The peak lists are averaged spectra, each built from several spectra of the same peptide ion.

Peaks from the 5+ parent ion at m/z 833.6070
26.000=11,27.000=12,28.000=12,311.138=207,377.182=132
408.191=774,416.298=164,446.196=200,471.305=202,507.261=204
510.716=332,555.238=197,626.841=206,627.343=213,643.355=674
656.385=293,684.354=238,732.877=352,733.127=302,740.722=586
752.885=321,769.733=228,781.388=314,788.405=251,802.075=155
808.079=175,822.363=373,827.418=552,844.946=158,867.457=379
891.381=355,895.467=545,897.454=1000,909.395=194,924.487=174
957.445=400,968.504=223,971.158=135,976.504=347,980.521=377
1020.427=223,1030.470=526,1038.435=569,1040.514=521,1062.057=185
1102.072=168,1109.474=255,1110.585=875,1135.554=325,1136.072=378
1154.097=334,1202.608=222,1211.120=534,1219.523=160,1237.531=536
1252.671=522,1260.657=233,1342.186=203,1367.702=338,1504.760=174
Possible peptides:
  YPTAGSSSASEAQPFYVNSPYGITLAHN(+0.98)GNLTNAHELRK	highly likely, 85%
  PYTAGSSSASEAQPFYVNSPYGITLAHN(+0.98)GNLTNAHELRK	less likely, 15%
Mods: deamidation on N28 | Elemental formula: C183H275N51O61 | Monoisotopic mass: 4162.9985 Da | Intensity explained: 59% | Bond coverage: 19 of 38 | Protein match: Amidophosphoribosyltransferase (purF, P0AG16) | Residues: 75-113 | Species: Escherichia coli | Order not fixed by the main ion series: Y1-A9, P14-F15, G22-I23, G29-E36, L37-K39
Peak labels for the leading candidate:
* 311.138 = internal FY
* 377.182 = internal YVN
* 408.191 = internal PFY
* 416.298 = y_3
* 507.261 = internal PFYV
* 626.841 = y_11 2+
* 627.343 = y_11 2+ iso1
* 684.354 = y_12 2+
* 740.722 = y_20 3+
* 752.885 = y_13 2+
* 769.733 = y_21 3+
* 788.405 = y_14 2+
* 822.363 = b_9
* 844.946 = y_15 2+
* 891.381 = b_10-H2O
* 895.467 = y_16 2+
* 909.395 = b_10
* 976.504 = y_26 3+
* 980.521 = y_18 2+
* 1020.427 = b_11-H2O
* 1038.435 = b_11
* 1062.057 = y_19 2+
* 1102.072 = y_20-NH3 2+
* 1109.474 = b_12
* 1110.585 = y_20 2+
* 1154.097 = y_21 2+
* 1202.608 = y_22-NH3 2+
* 1211.120 = y_22 2+
* 1219.523 = b_13-H2O
* 1237.531 = b_13
* 1252.671 = y_11
* 1260.657 = y_23 2+
* 1342.186 = y_24 2+
* 1367.702 = y_12
* 1504.760 = y_13

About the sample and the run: Sampled organism(s): Escherichia coli. Acquired with HCD fragmentation.